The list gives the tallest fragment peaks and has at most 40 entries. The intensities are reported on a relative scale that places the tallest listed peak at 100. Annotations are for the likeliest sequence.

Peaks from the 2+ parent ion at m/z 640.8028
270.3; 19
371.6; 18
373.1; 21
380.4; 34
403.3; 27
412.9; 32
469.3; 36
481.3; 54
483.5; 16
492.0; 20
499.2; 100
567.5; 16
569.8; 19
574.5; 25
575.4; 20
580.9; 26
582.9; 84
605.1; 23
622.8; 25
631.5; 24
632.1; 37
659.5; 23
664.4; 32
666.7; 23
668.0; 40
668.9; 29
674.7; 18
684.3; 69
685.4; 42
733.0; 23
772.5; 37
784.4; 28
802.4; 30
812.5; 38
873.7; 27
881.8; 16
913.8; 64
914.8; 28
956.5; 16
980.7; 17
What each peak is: 684.3 (y6), 270.3 (y2-18), 784.4 (y8-98), 499.2 (y11-98(2+)), 632.1 (precursor-18(2+))
Call: GGAGVGPTAS(ph)GTLR (likely) / GGAGVGPTASGT(ph)LR (long shot)
The site of the modification is ambiguous.
Observed mass: 1279.591 Da

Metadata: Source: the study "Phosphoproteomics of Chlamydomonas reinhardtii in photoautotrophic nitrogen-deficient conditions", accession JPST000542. Sample conditions: organism: Chlamydomonas reinhardtii; material: cells; genotype: wild type; medium: photoautotrophic, nitrogen-deficient, air with 5% CO2. Cleaved with trypsin. Mass spectrometer: LTQ Orbitrap. Fragment tolerance: 0.5 m/z.